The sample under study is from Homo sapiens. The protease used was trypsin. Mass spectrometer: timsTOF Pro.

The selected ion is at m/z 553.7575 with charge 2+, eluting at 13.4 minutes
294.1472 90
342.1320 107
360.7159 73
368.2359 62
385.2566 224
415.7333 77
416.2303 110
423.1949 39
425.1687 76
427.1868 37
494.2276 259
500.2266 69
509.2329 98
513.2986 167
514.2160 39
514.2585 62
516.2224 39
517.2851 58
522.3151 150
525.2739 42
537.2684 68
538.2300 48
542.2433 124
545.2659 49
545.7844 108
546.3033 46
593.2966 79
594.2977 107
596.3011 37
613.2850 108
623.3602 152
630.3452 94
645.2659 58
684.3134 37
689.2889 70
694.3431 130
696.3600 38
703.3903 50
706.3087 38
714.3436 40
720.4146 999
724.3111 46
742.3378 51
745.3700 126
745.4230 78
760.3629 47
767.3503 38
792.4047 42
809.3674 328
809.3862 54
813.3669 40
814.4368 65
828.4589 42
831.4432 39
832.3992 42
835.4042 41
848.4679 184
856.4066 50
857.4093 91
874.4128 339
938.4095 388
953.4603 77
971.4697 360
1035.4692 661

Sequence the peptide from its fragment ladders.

The precursor's neutral mass is 1105.500 Da, given m/z 553.7575 and charge 2+.

y-ion series, C-terminus onward, starting at 19.018 (water plus a proton):
y2 294.1472: +275.1294 = a gap that may be F + Q, or K + M(+15.99) (this step gives no order)
y3 423.1949: +129.0477 = E
y4 494.2276: +71.0327 = A
y5 593.2966: +99.0690 = V
y6 694.3431: +101.0465 = T
y7 809.3674: +115.0243 = D
y8 938.4095: +129.0421 = E
y9 1035.4692: +97.0597 = P
MH+ exceeds the last y ion by 71.04, corresponding to A

For the b series, read from the N-terminus and start from a proton (1.007):
b? 514.2160: +513.2087 = a gap that this step does not resolve
b? 613.2850: +99.0690 = V
b? 684.3134: +71.0284 = A
b? 813.3669: +129.0535 = E
Taking water and the last b ion from MH+ leaves 275.13 = a gap that may be F + Q, or K + M(+15.99) (this step gives no order)

That gives APEDTVAE<275.1294>; these steps do not settle the rest.

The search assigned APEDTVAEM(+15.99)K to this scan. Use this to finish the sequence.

- M(+15.99)K: calculated 275.130, observed 275.1294
Its calculated mass is 1105.496 Da, and the precursor gives 1105.500.

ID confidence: secure, 99%
Peak annotations: 1035.4692 y9, 938.4095 y8, 971.4697 y9-CH4SO, 874.4128 y8-CH4SO, 809.3674 y7, 494.2276 y4, 694.3431 y6, 745.3700 y7-CH4SO, 542.2433 internal PEDTV, 613.2850 b6, 342.1320 internal PED, 509.2329 y9-H2O^2, 630.3452 y6-CH4SO, 294.1472 y2, 593.2966 y5, 813.3669 b8, 423.1949 y3, 514.2160 b5, 684.3134 b7